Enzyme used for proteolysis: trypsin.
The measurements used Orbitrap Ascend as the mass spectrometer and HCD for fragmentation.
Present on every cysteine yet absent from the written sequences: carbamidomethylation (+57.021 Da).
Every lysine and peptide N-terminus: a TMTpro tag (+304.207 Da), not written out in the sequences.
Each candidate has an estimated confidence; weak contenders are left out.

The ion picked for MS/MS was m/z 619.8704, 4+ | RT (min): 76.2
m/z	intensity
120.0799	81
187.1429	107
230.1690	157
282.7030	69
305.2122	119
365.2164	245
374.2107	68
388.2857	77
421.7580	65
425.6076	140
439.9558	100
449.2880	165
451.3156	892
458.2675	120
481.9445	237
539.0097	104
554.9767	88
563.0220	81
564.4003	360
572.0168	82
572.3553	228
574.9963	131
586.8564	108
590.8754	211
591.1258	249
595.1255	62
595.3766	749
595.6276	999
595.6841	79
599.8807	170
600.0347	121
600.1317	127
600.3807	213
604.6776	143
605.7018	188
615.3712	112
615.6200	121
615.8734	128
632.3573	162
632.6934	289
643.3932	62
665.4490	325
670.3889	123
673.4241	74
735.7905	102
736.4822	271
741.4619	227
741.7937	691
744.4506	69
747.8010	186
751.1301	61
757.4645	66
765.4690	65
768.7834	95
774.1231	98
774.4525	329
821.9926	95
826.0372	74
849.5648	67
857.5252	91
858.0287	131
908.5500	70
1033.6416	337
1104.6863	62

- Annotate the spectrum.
  282.7030 -> y2++ | 305.2122 -> whole tag | 365.2164 -> b4-H3PO4++ | 421.7580 -> b5-H3PO4++ | 451.3156 -> y1+ | 458.2675 -> b6+++ | 481.9445 -> b7+++ | 564.4003 -> y2+ | 595.3766 -> p-H3PO4++++ | 595.6276 -> p-H3PO4++++ isotope | 604.6776 -> b11+++ | 615.3712 -> p-H2O++++ | 615.6200 -> p-NH3++++ | 615.8734 -> p-NH3++++ isotope | 665.4490 -> y3+ | 673.4241 -> b7-H3PO4++ | 736.4822 -> y4+ | 765.4690 -> b9-H3PO4++ | 849.5648 -> y5+ | 857.5252 -> b11-H3PO4++ | 858.0287 -> b11-H3PO4++ isotope | 1033.6416 -> y7+ | 1104.6863 -> y8+

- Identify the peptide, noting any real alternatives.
  RAQS(ph)LKAPSIATIK (99%)

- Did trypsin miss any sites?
  2 found, after R1 and K6.

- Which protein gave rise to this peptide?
  Rapamycin-insensitive companion of mTOR (RICTOR, Q6R327, Homo sapiens), residues 1299 to 1312 (other genes whose proteins hold it: 1).